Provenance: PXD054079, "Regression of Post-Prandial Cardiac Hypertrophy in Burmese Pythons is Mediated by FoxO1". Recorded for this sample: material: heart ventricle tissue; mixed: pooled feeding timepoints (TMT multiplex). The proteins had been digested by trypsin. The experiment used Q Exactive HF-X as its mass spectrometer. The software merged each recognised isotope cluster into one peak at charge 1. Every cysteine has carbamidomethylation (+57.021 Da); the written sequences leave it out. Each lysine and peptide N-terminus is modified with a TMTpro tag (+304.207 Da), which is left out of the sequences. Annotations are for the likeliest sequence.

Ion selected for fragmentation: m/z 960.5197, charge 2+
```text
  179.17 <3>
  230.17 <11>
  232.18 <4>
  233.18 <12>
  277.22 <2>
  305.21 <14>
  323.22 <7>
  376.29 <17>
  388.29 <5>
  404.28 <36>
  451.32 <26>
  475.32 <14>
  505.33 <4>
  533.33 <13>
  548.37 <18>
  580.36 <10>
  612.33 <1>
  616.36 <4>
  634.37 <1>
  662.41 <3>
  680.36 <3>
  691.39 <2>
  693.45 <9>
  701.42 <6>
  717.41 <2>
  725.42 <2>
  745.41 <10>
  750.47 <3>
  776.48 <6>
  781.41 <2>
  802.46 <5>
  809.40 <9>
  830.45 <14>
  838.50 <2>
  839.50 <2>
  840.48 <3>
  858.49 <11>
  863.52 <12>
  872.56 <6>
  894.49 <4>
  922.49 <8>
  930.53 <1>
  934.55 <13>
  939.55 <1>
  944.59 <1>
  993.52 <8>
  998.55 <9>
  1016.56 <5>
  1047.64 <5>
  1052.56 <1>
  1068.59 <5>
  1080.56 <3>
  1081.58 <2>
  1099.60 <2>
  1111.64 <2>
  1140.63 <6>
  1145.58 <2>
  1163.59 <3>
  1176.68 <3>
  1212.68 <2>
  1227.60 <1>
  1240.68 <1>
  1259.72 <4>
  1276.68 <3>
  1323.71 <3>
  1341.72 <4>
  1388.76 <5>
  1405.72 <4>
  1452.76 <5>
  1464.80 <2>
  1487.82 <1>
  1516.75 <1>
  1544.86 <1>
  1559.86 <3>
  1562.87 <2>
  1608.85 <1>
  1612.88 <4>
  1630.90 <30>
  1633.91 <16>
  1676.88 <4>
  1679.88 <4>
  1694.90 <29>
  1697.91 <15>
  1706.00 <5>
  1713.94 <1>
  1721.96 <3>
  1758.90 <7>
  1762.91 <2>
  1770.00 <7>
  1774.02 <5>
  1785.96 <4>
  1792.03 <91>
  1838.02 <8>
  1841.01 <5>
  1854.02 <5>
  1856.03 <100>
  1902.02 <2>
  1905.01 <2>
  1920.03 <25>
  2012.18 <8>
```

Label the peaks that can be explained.
305.21: intact tag, 376.29: a(1), 404.28: b(1), 451.32: y(1), 505.33: a(2), 533.33: b(2), 580.36: y(2), 612.33: y(8)-NH3²⁺, 616.36: b(3)-CH4SO, 680.36: b(3), 693.45: y(3), 745.41: b(4)-CH4SO, 776.48: y(4)-CH4SO, 781.41: a(4), 809.40: b(4), 840.48: y(4), 858.49: b(5)-CH4SO, 863.52: y(5)-CH4SO, 894.49: a(5), 922.49: b(5), 934.55: y(6)-CH4SO, 993.52: b(6), 998.55: y(6), 1016.56: b(7)-CH4SO, 1047.64: y(7)-CH4SO, 1052.56: a(7), 1080.56: b(7), 1111.64: y(7), 1163.59: b(8)-CH4SO, 1176.68: y(8)-CH4SO, 1240.68: y(8), 1276.68: b(9)-CH4SO, 1323.71: y(9)-CH4SO, 1405.72: b(10)-CH4SO, 1452.76: y(10)-CH4SO, 1516.75: y(10), 1920.03: precursor

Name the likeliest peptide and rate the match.
VEM[Oxidation]EIASM[Oxidation]LEK, probability 99%

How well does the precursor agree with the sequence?
Since the calculated m/z is 960.5193, the error works out to +0.4 ppm.